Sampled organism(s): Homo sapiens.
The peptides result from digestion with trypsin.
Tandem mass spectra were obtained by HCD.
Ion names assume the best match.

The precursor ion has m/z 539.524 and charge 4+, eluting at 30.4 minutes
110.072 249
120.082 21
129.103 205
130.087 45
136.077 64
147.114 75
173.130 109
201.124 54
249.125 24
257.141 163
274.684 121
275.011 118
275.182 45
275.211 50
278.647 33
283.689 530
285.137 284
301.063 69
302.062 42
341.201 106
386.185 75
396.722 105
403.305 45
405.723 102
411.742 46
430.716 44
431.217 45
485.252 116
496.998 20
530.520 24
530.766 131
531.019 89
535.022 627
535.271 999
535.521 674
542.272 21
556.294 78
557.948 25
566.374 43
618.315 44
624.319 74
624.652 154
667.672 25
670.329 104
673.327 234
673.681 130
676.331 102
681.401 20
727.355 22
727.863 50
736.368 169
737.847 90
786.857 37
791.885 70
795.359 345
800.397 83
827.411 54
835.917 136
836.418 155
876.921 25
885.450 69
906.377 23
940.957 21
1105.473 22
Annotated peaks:
147.114  y1+
275.211  y2+
403.305  y3+
566.374  y4+
283.689  y4++
681.401  y5+
341.201  y5++
405.723  y6++
736.368  y11++
800.397  y12++
835.917  y13++
885.450  y14++
624.319  y15+++
285.137  b2+
386.185  b3+
485.252  b4+
556.294  b5+
278.647  b5++
542.272  b9++
673.327  b11++
737.847  b12++
795.359  b13++
670.329  b16+++
129.103  y1-H2O+
130.087  y1-NH3+
396.722  y6-H2O++
727.355  y11-H2O++
727.863  y11-NH3++
791.885  y12-NH3++
827.411  y13-NH3++
786.857  b13-NH3++
257.141  a2+
535.022  prec-H2O++++
535.271  prec-NH3++++
173.130  TV-CO internal
201.124  TV internal
249.125  FT internal
110.072  imm(H)
120.082  imm(F)
136.077  imm(Y)
535.521  prec-NH3++++ M+1
624.652  y15+++ M+1
836.418  y13++ M+1
Proposed sequence: HFTVAQNERFDEDYKKK
Estimated probability: 99%
Could also be: none found
Mods: none | Formula: C96H143N27O30 | Matched intensity: 85% | Backbone bonds with an ion: 12 of 16 | Source protein: Sulfotransferase 1C4 (SULT1C4, O75897) | Position in protein: 274-290 | Species: Homo sapiens